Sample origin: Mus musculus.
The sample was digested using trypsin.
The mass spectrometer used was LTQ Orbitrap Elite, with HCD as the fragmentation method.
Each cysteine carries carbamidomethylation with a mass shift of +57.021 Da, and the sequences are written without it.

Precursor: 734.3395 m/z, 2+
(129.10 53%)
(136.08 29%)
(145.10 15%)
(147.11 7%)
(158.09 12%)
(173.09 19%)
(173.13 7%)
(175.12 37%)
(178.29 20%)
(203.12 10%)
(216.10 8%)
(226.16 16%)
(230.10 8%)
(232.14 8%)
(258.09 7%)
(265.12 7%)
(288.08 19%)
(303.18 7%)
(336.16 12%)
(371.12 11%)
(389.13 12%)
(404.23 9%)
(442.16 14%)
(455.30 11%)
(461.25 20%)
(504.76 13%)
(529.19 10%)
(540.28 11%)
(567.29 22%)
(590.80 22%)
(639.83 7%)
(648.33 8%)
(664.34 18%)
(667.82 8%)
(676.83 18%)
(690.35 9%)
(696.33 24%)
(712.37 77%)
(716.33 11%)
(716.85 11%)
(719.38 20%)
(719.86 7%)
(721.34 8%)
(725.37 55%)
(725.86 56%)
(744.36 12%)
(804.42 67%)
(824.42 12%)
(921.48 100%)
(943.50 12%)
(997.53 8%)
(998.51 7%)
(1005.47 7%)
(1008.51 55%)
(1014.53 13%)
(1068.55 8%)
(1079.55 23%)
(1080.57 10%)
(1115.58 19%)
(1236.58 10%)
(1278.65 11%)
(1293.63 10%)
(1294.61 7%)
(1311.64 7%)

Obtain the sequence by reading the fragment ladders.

Taking the precursor at m/z 734.3395 with its charge of 2+, we get a neutral mass of 1466.664 Da.

y fragments, read from the C-terminus, starting with one water and one proton (19.018):
y1 175.12: +156.10 = R
y2 232.14: +57.02 = G
y3 303.18: +71.04 = A
y4 404.23: +101.05 = T
y5 567.29: +163.06 = Y
y6 696.33: +129.04 = E
y7 824.42: +128.09 = K
y8 921.48: +97.06 = P
y9 1008.51: +87.03 = S
y10 1079.55: +71.04 = A
Gap between the last y ion and the whole peptide (MH+): 388.12 = a gap that this step does not resolve

b ladder (N-terminus first), start = proton (1.007):
b? 288.08: +287.07 = a gap that this step does not resolve
b? 389.13: +101.05 = T

That gives (287.07 Da)TASPKEYTAGR; these steps do not settle the rest.

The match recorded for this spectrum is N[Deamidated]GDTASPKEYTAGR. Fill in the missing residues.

287.07 = N[Deamidated]GD (calculated 287.075)
The whole peptide comes to 1466.664 Da, against 1466.664 measured.

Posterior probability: 0.99
Peak annotations: 136.08 -> imm(Y) | 145.10 -> internal-TA-CO | 158.09 -> y1-NH3 | 173.09 -> internal-TA | 175.12 -> y1 | 226.16 -> internal-PK | 232.14 -> y2 | 265.12 -> internal-YT | 288.08 -> b3 | 303.18 -> y3 | 336.16 -> internal-YTA | 371.12 -> b4-H2O | 389.13 -> b4 | 404.23 -> y4 | 442.16 -> b5-H2O | 461.25 -> y8++ | 504.76 -> y9++ | 529.19 -> b6-H2O | 540.28 -> y10++ | 567.29 -> y5 | 590.80 -> y11++ | 667.82 -> y13-H2O++ | 676.83 -> y13++ | 690.35 -> internal-PKEYTA | 696.33 -> y6 | 824.42 -> y7 | 921.48 -> y8 | 1008.51 -> y9 | 1079.55 -> y10